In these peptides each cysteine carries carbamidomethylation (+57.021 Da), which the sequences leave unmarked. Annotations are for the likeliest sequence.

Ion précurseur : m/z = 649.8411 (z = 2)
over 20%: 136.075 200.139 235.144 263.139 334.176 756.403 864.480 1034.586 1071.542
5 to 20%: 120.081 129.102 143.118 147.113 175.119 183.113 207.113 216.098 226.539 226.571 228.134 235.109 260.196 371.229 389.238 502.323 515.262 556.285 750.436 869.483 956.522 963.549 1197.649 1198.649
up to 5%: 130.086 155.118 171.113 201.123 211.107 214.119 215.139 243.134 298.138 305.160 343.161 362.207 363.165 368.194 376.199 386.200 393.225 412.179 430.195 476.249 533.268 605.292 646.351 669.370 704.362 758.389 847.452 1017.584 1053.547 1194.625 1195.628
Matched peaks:
* 136.075 = immonium Y
* 200.139 = a2
* 1071.542 = y9
* 756.403 = y6
* 956.522 = y8
* 228.134 = b2
* 120.081 = immonium F
* 175.119 = y1
* 556.285 = y4
* 869.483 = y7
* 211.107 = b2-NH3
* 343.161 = b3
* 412.179 = b4-H2O
* 393.225 = y3
* 669.370 = y5
* 1053.547 = y9-H2O
* 305.160 = y2-NH3
* 430.195 = b4
* 376.199 = y3-NH3
Shortlist:
* NLDSISIYAFR (99%)
Modified residues: none
Precursor mass error: +0.8 ppm
Explained intensity: 38%
Cleavages seen: 8 of 10
Taxon: Fervidobacterium changbaicum
Measured neutral mass: 1297.668 Da
Residues the ladder does not order: N1-L2, A9-F10
Probably mixed in: VYAVNTFLELK (2+), giving y1 147.113, y2 260.196, b2 263.139, b3 334.176, y3 389.238, y4 502.323, y6 750.436, y7 864.480, y8 963.549, y9 1034.586, y10 1197.649

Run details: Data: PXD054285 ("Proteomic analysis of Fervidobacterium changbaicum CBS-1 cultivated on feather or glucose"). Sampled organism(s): Fervidobacterium changbaicum. Comparative shotgun proteomics of the thermophilic bacterium Fervidobacterium changbaicum CBS-1 grown anaerobically on chicken feather or glucose as sole carbon source. Cellular proteome and exoproteome were analysed to find enzymes involved in feather keratin degradation. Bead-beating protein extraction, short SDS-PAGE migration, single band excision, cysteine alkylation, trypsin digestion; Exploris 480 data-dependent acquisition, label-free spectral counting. Enzymatic digestion was performed using trypsin. The peptides were measured on Orbitrap Exploris 480.